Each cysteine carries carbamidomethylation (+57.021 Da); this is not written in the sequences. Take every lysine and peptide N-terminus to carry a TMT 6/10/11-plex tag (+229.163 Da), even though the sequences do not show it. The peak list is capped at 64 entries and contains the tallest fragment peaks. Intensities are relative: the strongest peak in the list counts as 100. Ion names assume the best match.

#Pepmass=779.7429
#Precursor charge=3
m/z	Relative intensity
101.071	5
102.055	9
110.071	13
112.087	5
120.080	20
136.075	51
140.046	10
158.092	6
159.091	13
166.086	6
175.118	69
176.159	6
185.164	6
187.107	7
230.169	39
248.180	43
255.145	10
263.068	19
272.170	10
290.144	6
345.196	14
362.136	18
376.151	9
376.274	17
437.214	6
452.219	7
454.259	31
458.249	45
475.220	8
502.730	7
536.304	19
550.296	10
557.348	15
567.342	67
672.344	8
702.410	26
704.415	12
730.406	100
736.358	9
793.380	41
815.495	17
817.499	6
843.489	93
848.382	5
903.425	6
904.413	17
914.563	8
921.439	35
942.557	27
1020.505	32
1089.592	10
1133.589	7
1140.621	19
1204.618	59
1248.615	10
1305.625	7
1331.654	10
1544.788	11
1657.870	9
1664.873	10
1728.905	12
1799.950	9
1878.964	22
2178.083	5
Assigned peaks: 101.071 = imm Q | 102.055 = imm E | 110.071 = imm H | 112.087 = imm R-NH3 | 120.080 = imm F | 136.075 = imm Y | 158.092 = y1-NH3 | 175.118 = y1 | 230.169 = cleaved tag | 263.068 = M(+15.99)D internal | 290.144 = y2 | 362.136 = VM(+15.99)D internal | 376.151 = M(+15.99)DL internal | 437.214 = y3 | 452.219 = y8-H2O^2+ | 454.259 = b2 | 475.220 = LVM(+15.99)D internal | 550.296 = y4 | 567.342 = b3 | 702.410 = a4 | 730.406 = b4 | 736.358 = y6 | 793.380 = y7 | 815.495 = a5 | 843.489 = b5 | 903.425 = y8-H2O | 904.413 = y8-NH3 | 914.563 = a6 | 921.439 = y8 | 942.557 = b6 | 1020.505 = y9 | 1089.592 = b7 | 1133.589 = y10 | 1140.621 = b8-CH4SO | 1204.618 = b8 | 1248.615 = y11 | 1331.654 = y12-CH4SO
ID: SHLYLVM(+15.99)DLVQGGELFDR (confidence 99%)
Modified residues: oxidation on M7; Calculated mass: 2336.2038 Da; Share of listed intensity explained: 73%; Bonds covered: 15 of 17; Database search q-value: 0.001; From protein: Protein kinase domain-containing protein (NEMVEDRAFT_v1g120257, A7SJ85)

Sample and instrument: Organism: Nematostella vectensis. enzyme=trypsin. These spectra were measured on Q Exactive.